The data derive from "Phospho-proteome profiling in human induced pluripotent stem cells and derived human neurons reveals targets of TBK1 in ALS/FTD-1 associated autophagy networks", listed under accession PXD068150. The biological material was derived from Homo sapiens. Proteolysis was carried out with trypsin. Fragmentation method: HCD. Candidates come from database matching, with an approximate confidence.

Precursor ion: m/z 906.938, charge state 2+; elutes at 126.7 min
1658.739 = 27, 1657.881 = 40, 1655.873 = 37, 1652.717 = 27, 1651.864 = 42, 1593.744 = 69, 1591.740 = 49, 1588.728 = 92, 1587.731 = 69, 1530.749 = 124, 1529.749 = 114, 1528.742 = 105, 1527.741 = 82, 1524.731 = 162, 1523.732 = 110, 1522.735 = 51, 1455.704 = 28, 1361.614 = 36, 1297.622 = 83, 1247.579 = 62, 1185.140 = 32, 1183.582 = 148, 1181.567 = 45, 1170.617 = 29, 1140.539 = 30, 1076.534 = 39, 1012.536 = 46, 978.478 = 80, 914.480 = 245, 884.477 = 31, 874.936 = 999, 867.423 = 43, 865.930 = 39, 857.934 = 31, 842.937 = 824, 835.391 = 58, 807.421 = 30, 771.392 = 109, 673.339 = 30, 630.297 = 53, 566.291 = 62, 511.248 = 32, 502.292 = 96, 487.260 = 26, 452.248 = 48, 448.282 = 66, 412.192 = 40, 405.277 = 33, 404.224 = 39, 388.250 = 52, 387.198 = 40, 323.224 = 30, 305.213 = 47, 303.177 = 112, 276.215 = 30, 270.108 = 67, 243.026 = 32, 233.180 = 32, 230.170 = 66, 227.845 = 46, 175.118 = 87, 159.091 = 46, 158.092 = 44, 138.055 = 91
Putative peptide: [TMTpro]-M[Oxidation]NPGDLQWM[Oxidation]TAGR
Conf.: highly likely, 90%
PTMs: a TMTpro tag on the N-terminus, oxidation on M1 and oxidation on M9 | Elemental formula: C70[13C]7H122N20[15N]2O24S2 | Theoretical neutral mass: 1811.8619 Da | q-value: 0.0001 | Protein's organism: Homo sapiens | Measured neutral mass: 1811.861 Da | Order taken from the database: P3-D5, L6-Q7, W8-M9, A11-G12
Peak labels: parent-CH4SO++ (874.94); y8-CH4SO (914.48); y11-CH4SO (1183.58); y3 (303.18); b5-CH4SO (771.39); b2-CH4SO (502.29); y1 (175.12); y12-CH4SO (1297.62); y8 (978.48); b2 (566.29); y11 (1247.58); b5 (835.39); b1 (452.25); intact tag (305.21); b7-CH4SO (1012.54); imm(W) (159.09); y1-NH3 (158.09); y4-NH3 (387.20); y4 (404.22); b7 (1076.53); y12 (1361.61); b6-CH4SO (884.48); y6-CH4SO (673.34); y5-CH4SO (487.26)